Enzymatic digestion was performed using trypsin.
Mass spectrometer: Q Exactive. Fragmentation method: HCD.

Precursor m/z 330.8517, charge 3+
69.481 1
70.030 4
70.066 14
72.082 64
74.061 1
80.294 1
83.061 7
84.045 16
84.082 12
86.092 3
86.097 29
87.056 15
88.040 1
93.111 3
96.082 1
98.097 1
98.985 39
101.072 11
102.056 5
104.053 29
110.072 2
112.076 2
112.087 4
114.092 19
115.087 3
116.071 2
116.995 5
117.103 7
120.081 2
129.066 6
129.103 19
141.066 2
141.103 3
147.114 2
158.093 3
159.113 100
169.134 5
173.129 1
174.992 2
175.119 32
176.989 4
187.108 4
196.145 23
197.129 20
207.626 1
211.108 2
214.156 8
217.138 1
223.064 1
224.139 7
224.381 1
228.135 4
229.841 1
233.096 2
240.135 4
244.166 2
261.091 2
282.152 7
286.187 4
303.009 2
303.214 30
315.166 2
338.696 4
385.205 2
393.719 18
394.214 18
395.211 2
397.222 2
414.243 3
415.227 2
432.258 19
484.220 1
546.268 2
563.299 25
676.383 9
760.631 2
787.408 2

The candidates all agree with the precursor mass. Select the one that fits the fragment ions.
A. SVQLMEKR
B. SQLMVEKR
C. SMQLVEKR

A, namely SVQLMEKR. Compare the matched b and y ions: 9 for A, 3 for B and 3 for C.

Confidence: 99%
What each peak is: 72.08 = immonium V | 84.05 = immonium E-H2O | 84.08 = immonium K-NH3 | 86.10 = immonium L/I | 101.07 = immonium Q | 102.06 = immonium E | 104.05 = immonium M | 112.09 = immonium R-NH3 | 158.09 = y1-NH3 | 159.11 = a2 | 175.12 = y1 | 187.11 = b2 | 207.63 = y3-H2O²⁺ | 228.14 = int. VQ | 233.10 = int. ME-CO | 261.09 = int. ME | 282.15 = y4²⁺ | 286.19 = y2-NH3 | 303.21 = y2 | 315.17 = b3 | 338.70 = y5²⁺ | 393.72 = y6-H2O²⁺ | 394.21 = y6-NH3²⁺ | 414.24 = y3-H2O | 415.23 = y3-NH3 | 432.26 = y3 | 546.27 = y4-NH3 | 563.30 = y4 | 676.38 = y5 | 787.41 = y6-NH3